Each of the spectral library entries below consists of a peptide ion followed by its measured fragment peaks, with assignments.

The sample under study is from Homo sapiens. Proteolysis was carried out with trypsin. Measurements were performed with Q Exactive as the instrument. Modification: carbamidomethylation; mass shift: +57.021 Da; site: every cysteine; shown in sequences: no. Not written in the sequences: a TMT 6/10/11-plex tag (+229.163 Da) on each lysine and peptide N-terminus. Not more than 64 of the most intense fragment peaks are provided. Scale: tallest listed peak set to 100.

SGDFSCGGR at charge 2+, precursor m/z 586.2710
110.071	4	?
112.087	18	R-17 immonium
113.070	4	?
115.086	14	?
116.070	16	?
120.081	47	F immonium
133.043	22	C(cam) immonium
157.060	3	?
158.092	44	y1-17
172.108	8	?
173.091	4	?
175.119	36	y1
175.156	7	?
176.159	11	?
188.159	21	?
198.087	6	?
214.082	4	?
215.113	9	y2-17
218.059	7	int(CG)
230.170	67	tag ion
232.140	4	y2
235.107	4	int(FS)
248.070	5	int(SC)
260.087	5	?
272.135	13	y3-17
273.212	4	?
275.080	8	int(CGG)
284.087	4	?
289.162	11	y3
289.206	8	a1
317.202	11	b1
374.223	7	b2
376.276	7	?
377.126	4	?
391.250	3	?
407.156	4	int(GDFS)
417.265	8	?
423.233	7	?
432.165	14	y4-17
449.192	7	y4
489.250	100	b3
519.198	6	y5-17
536.224	7	y5
592.283	5	?
608.323	9	a4
636.318	34	b4
665.283	6	y6-18
666.267	6	y6-17
683.291	75	y6
695.356	11	a5
705.340	11	b5-18
723.349	20	b5
748.334	5	?
749.330	5	?
855.401	11	?
883.382	7	b6
923.402	3	?
940.403	6	b7
942.371	12	?
979.373	4	?
995.400	5	?
996.385	14	?
1013.409	28	?
1014.408	44	?
ID confidence: confident, 99%

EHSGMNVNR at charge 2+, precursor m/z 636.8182
110.071	100	H immonium
114.816	8	?
116.070	12	?
120.036	9	?
135.443	8	?
158.135	11	?
175.118	40	y1
176.159	10	?
188.004	9	?
225.097	16	int(HS)
230.170	84	tag ion
272.134	21	y2-17
320.665	12	b4^2
331.218	29	a1
359.212	19	b1
401.154	12	?
429.266	14	?
496.272	15	b2
557.327	11	?
626.271	13	?
640.325	16	b4
771.360	14	b5
777.367	19	y7
885.407	20	b6
914.418	23	y8
1098.469	15	?
1114.507	36	?
1116.531	12	?
1150.032	11	?
ID confidence: confident, 99%

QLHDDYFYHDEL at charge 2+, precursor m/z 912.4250
110.071	100	H immonium
112.087	6	?
116.070	5	?
119.049	3	?
120.081	20	F immonium
136.075	59	Y immonium
138.054	5	?
138.066	4	?
158.092	6	?
166.061	4	?
175.119	33	?
176.159	7	?
181.108	7	?
182.092	7	?
188.159	6	?
199.107	5	?
210.087	5	?
217.081	4	?
223.107	5	?
226.118	4	?
227.102	7	?
230.170	42	tag ion
247.196	4	?
251.149	4	int(LH)
253.092	32	int(HD)
273.119	6	?
273.133	5	int(YH-28)
284.101	4	?
290.691	6	?
295.177	4	?
301.128	17	int(YH)
304.689	8	?
307.103	3	?
323.170	6	?
330.233	10	a1
358.228	36	b1
359.211	4	?
362.202	12	?
364.124	11	int(HDE-18)
368.119	8	int(HDD)
376.275	10	?
382.134	5	int(HDE)
416.155	7	int(YHD)
419.716	66	?
420.187	4	?
443.317	5	a2
471.312	26	b2
475.218	4	?
487.250	13	?
501.247	14	b6^2
513.230	7	y4
580.375	5	a3
608.371	11	b3
715.457	6	?
723.396	14	b4
838.423	44	b5
894.411	4	?
916.508	3	?
973.494	14	a6
1001.488	21	b6
1120.557	11	a7
1148.553	10	b7
1283.620	5	a8
1311.618	5	b8
ID confidence: confident, 99%